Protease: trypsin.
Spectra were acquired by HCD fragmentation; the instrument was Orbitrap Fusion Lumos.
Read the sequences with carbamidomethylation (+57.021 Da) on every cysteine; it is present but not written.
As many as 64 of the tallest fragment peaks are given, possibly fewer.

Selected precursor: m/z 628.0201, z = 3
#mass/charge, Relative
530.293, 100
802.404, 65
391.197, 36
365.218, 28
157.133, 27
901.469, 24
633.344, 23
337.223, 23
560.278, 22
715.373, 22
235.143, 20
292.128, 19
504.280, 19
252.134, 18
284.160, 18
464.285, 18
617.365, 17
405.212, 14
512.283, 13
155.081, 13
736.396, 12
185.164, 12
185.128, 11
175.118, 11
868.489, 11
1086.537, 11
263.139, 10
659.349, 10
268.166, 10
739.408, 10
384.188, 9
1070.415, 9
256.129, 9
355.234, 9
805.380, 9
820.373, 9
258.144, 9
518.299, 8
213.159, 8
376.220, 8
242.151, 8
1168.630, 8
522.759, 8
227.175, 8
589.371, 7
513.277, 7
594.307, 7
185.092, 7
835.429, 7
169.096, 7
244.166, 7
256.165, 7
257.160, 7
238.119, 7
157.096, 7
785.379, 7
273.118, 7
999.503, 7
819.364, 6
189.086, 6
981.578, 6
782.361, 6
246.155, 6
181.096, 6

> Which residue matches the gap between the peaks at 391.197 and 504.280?
The two peaks differ by 113.083; this matches leucine or isoleucine (L/I), residue mass 113.084.

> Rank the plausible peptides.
{"VYQLLPPGIVSGQPGTQK": "99%"}

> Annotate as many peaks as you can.
y3 at 376.220, y5 at 530.293, y7 at 715.373, y8 at 802.404, y9 at 901.469, y12 at 1168.630, y13 2+ at 633.344, b2 at 263.139, b3 at 391.197, b4 at 504.280, b5 at 617.365, b8 at 868.489, b9 at 981.578, y2-H2O at 257.160, y2-NH3 at 258.144, y5-H2O at 512.283, y8-NH3 at 785.379, a2 at 235.143, a5 at 589.371, internal-PG at 155.081, internal-IV-CO at 185.164, internal-IV at 213.159, internal-LL at 227.175, internal-PGT-H2O at 238.119, internal-QL at 242.151, internal-PPG at 252.134, internal-PGT at 256.129, internal-PGI at 268.166, internal-SGQ at 273.118, internal-YQ at 292.128, internal-QLL at 355.234, internal-LPPG at 365.218, internal-QPGT at 384.188, internal-YQL at 405.212, internal-PPGIV at 464.285, internal-YQLL at 518.299

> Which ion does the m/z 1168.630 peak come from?
Assignment for m/z 1168.630: y12, i.e. the last 12 residues (PGIVSGQPGTQK), charge 1+.